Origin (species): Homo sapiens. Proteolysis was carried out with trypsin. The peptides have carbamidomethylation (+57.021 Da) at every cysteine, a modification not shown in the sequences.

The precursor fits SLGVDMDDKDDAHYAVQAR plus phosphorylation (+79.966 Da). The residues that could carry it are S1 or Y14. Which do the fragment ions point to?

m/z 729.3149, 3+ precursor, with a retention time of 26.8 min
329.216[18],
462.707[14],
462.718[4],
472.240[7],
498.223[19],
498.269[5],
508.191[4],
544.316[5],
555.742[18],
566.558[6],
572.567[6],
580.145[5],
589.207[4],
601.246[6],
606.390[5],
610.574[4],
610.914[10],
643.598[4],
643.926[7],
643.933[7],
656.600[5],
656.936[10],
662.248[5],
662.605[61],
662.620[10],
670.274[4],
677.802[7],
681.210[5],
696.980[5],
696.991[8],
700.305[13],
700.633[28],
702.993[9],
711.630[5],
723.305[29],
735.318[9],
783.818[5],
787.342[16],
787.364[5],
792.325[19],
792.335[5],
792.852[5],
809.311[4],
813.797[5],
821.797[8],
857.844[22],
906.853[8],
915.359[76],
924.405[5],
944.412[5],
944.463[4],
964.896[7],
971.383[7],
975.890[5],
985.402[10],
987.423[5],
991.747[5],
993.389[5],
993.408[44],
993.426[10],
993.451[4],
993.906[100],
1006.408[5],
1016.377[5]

Checked against y14 2+ at 857.844, y15 2+ at 915.359 and y17 2+ at 993.408: Y14 fits, no fit for S1. Result: site Y14, SLGVDMDDKDDAHY(ph)AVQAR.

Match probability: 0.99
Peak assignments: y7 2+ 462.71; b5 472.24; y8 2+ 498.22; y5 544.32; y9 2+ 555.74; y16 3+ 643.60; y16 3+ isotope 643.93; y17 3+ 662.61; b13 2+ 700.31; prec-H2O 3+ 723.31; y13-NH3 2+ 783.82; y6 787.34; y13 2+ 792.33; b14 2+ 821.80; y14 2+ 857.84; b16 2+ 906.85; y15 2+ 915.36; y7 924.41; b9-NH3 944.41; y16 2+ 964.90; y17 2+ 993.41; y17 2+ isotope 993.91; b18 2+ 1006.41